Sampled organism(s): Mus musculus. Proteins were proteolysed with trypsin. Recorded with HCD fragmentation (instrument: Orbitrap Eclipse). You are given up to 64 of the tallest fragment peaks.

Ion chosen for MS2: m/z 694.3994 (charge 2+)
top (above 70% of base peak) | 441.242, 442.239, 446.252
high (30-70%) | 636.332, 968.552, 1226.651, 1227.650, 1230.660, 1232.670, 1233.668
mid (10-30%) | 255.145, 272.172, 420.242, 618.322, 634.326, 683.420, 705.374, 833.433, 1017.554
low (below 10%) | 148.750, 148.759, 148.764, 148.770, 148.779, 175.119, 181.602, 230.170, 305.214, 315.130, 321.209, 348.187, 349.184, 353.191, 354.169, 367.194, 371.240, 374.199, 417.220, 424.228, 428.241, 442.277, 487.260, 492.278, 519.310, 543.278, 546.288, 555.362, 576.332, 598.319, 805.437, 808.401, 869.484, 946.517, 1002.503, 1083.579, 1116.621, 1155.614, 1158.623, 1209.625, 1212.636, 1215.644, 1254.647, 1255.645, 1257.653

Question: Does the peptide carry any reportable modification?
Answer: Yes, as follows: a TMTpro tag on the N-terminus.

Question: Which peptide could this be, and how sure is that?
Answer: (+304.21)-DVGEQIAVPR (very high, 99%)

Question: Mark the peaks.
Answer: {"175.119": "y1", "255.145": "y2-NH3", "272.172": "y2", "305.214": "whole tag", "315.130": "internal GEQ", "371.240": "y3", "420.242": "b1", "442.277": "y4", "519.310": "b2", "555.362": "y5", "576.332": "b3", "683.420": "y6", "705.374": "b4", "805.437": "a5", "833.433": "b5", "869.484": "y8", "946.517": "b6", "968.552": "y9", "1017.554": "b7", "1116.621": "b8"}

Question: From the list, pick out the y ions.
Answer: y1, y2, y3, y4, y5, y6, y8 and y9.

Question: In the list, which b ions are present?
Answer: b1, b2, b3, b4, b5, b6, b7 and b8.

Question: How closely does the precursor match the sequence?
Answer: The mass error is +3.7 ppm, as the calculated m/z is 694.3969.

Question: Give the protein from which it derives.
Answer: Cytoplasmic dynein 1 intermediate chain 2 (Dync1i2, O88487), residues 572 to 581.